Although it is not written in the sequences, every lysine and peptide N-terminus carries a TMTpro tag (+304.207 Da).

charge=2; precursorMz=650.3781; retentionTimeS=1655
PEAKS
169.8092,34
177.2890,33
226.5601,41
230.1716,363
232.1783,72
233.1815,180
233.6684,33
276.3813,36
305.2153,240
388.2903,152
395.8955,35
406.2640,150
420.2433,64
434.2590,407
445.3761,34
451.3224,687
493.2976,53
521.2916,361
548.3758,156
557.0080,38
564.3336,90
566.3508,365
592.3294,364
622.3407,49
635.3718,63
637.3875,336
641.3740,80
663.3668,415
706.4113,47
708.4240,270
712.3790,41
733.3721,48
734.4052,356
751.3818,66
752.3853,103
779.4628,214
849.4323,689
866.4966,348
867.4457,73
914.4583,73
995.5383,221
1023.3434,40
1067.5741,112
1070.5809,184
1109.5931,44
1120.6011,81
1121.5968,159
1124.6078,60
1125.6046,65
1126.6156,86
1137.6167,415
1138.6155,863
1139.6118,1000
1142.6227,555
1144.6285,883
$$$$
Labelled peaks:
451.3224	y1
566.3508	y2
637.3875	y3
708.4240	y4
779.4628	y5
866.4966	y6
434.2590	b1
521.2916	b2
592.3294	b3
663.3668	b4
734.4052	b5
849.4323	b6
406.2640	a1
493.2976	a2
564.3336	a3
635.3718	a4
706.4113	a5
641.3740	precursor-H2O++
305.2153	cleaved tag
Interpretation: ESAAADK [99%]
Mods: only the fixed ones
Elemental formula: C43[13C]14H96N10[15N]4O19
Calculated mass: 1298.7327 Da
Intensity explained: 46%
Residues the ladder does not order: none

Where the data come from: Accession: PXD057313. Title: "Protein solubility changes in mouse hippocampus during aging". Sample source (organism): Mus musculus. Proteins were cut into peptides with trypsin. Mass spectrometer: Orbitrap Exploris 480. Fragmentation method: HCD.